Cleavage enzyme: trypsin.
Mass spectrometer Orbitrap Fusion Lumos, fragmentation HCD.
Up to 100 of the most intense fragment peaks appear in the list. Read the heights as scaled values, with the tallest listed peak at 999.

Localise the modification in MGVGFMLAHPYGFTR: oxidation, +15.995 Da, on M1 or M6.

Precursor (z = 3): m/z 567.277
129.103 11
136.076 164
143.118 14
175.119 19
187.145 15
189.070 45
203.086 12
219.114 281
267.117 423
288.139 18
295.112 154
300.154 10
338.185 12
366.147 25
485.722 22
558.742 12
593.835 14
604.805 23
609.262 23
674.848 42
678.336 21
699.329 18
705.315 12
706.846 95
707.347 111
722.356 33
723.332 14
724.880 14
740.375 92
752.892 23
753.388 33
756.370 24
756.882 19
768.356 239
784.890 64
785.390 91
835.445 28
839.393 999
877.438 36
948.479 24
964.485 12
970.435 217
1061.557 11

Site assignment: M6 (MGVGFM(+15.99)LAHPYGFTR). b2 at 189.070, y12 2+ at 706.846 and y14 2+ at 784.890 can be explained by M6 but not by M1.

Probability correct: 99%
Fragment annotation: 136.076 immonium Y, 175.119 y1, 189.070 b2, 288.139 b3, 604.805 y10 2+, 674.848 y12-CH4SO 2+, 678.336 y11 2+, 706.846 y12 2+, 707.347 y12 2+ 13C, 740.375 y6, 752.892 y14-CH4SO 2+, 753.388 y14-CH4SO 2+ 13C, 784.890 y14 2+, 785.390 y14 2+ 13C, 877.438 y7, 948.479 y8, 1061.557 y9